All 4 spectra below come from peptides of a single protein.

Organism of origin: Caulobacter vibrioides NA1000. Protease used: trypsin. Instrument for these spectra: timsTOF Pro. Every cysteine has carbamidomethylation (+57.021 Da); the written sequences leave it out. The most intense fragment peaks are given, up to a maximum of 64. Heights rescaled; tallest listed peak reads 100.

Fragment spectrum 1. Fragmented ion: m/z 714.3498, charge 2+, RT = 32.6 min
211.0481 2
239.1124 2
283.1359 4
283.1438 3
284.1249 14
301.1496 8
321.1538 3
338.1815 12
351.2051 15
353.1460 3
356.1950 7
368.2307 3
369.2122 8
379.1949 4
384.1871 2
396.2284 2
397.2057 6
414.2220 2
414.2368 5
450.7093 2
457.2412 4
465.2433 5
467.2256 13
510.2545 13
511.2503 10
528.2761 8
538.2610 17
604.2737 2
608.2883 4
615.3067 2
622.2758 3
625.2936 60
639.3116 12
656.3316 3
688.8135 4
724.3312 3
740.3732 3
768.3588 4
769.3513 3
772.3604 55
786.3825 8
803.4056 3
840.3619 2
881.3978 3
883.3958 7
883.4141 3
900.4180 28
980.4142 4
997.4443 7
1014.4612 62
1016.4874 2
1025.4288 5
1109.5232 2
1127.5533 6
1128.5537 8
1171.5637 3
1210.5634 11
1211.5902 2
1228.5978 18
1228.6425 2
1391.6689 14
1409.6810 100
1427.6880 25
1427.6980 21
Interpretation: QATLNQFSAEYR, 99%
Peak annotations: y2 = 338.1815 | y3 = 467.2256 | y4 = 538.2610 | y5 = 625.2936 | y6 = 772.3604 | y7 = 900.4180 | y7^2 = 450.7093 | y8 = 1014.4612 | y9 = 1127.5533 | y10 = 1228.5978 | b3 = 301.1496 | b4 = 414.2368 | b5 = 528.2761 | b6 = 656.3316 | b7 = 803.4056 | y2-NH3 = 321.1538 | y7-NH3 = 883.3958 | y8-NH3 = 997.4443 | b3-NH3 = 284.1249 | b4-NH3 = 397.2057 | b5-NH3 = 511.2503 | b6-NH3 = 639.3116 | b7-NH3 = 786.3825 | p = 1427.6880 | int(LNQ) = 356.1950 | int(TLNQ) = 457.2412

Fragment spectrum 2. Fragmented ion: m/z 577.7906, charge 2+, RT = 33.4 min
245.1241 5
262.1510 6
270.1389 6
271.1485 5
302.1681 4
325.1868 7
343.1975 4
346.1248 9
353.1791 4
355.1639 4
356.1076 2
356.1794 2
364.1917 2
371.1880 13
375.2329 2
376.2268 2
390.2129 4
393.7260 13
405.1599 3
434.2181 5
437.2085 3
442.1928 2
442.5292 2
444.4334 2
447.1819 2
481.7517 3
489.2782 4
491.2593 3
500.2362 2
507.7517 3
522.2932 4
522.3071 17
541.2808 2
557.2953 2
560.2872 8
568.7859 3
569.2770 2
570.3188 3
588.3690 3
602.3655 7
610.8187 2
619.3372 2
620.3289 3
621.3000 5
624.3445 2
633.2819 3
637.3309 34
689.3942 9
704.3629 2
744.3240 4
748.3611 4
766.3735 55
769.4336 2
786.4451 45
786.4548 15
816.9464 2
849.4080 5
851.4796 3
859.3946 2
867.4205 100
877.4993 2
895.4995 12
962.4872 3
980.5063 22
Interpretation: SSITQ[+0.9840]DFISR, 99%
Peak annotations: y2 = 262.1510 | y3 = 375.2329 | y4 = 522.3071 | y5 = 637.3309 | y6 = 766.3735 | y7 = 867.4205 | y7^2 = 434.2181 | y8 = 980.5063 | y2-NH3 = 245.1241 | y6-H2O = 748.3611 | y7-H2O = 849.4080 | y8-H2O = 962.4872 | y8-H2O^2 = 481.7517 | b5-H2O = 500.2362 | p-H2O^2 = 568.7859 | p-NH3^2 = 569.2770 | int(TQ[+0.9840]D) = 346.1248

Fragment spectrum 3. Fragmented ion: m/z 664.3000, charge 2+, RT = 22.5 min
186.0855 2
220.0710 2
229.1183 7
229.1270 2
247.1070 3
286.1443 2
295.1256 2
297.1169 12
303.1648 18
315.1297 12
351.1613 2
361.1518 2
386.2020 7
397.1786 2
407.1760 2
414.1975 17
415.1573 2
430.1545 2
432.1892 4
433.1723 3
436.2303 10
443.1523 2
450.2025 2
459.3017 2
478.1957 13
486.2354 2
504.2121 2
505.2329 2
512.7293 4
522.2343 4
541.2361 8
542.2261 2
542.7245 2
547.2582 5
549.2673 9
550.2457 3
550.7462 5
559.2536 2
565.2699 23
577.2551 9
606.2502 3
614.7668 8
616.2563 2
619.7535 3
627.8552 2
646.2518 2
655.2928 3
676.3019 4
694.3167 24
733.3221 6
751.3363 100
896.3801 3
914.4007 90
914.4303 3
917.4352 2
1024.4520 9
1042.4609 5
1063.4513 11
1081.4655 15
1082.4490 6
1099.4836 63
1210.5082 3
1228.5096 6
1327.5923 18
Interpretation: VEGQYGEENFR, 99%
Peak annotations: y3 = 436.2303 | y4 = 565.2699 | y5 = 694.3167 | y6 = 751.3363 | y7 = 914.4007 | y8 = 1042.4609 | y9 = 1099.4836 | y9^2 = 550.2457 | y10 = 1228.5096 | y10^2 = 614.7668 | b2 = 229.1183 | b3 = 286.1443 | b4 = 414.1975 | b5 = 577.2551 | y4-H2O = 547.2582 | y5-H2O = 676.3019 | y6-H2O = 733.3221 | y7-H2O = 896.3801 | y8-H2O = 1024.4520 | y8-H2O^2 = 512.7293 | y9-H2O = 1081.4655 | y9-NH3 = 1082.4490 | y9-H2O^2 = 541.2361 | y10-H2O = 1210.5082 | y10-NH3^2 = 606.2502 | b4-NH3 = 397.1786 | b5-H2O = 559.2536 | a4 = 386.2020 | a5 = 549.2673 | p-H2O^2 = 655.2928 | p = 1327.5923 | int(GQ) = 186.0855 | int(EGQ-H2O) = 297.1169 | int(EGQ) = 315.1297 | int(GEEN) = 430.1545 | int(EGQY) = 478.1957

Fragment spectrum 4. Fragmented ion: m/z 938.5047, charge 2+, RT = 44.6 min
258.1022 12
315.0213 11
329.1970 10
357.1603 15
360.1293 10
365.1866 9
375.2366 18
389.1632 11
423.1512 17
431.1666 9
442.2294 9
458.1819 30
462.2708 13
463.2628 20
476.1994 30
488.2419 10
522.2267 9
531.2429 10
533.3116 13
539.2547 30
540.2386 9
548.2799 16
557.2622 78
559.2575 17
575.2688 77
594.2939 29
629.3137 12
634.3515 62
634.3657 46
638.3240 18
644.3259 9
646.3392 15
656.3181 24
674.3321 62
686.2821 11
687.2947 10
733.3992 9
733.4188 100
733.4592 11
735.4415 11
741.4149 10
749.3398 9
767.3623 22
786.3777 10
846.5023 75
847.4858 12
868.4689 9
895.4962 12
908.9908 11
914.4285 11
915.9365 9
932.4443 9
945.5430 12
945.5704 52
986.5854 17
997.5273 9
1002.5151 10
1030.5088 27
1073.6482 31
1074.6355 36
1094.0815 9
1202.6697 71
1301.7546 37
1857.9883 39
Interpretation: STGTEVVEQVIVTASTVR, 99%
Peak annotations: y3 = 375.2366 | y4 = 462.2708 | y5 = 533.3116 | y6 = 634.3515 | y7 = 733.4188 | y8 = 846.5023 | y9 = 945.5704 | y10 = 1073.6482 | y11 = 1202.6697 | y12 = 1301.7546 | b5 = 476.1994 | b6 = 575.2688 | b7 = 674.3321 | b10 = 1030.5088 | b5-H2O = 458.1819 | b6-H2O = 557.2622 | b7-H2O = 656.3181 | a7 = 646.3392 | a10 = 1002.5151

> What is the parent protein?
TonB-dependent receptor (CCNA_00210, A0A0H3C4Q2).

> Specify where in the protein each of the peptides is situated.
STGTEVVEQVIVTASTVR (27-44), SSITQDFISR (60-69), VEGQYGEENFR (178-188), QATLNQFSAEYR (461-472).

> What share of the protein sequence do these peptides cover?
covered=51; length=803 residues; coverage=6%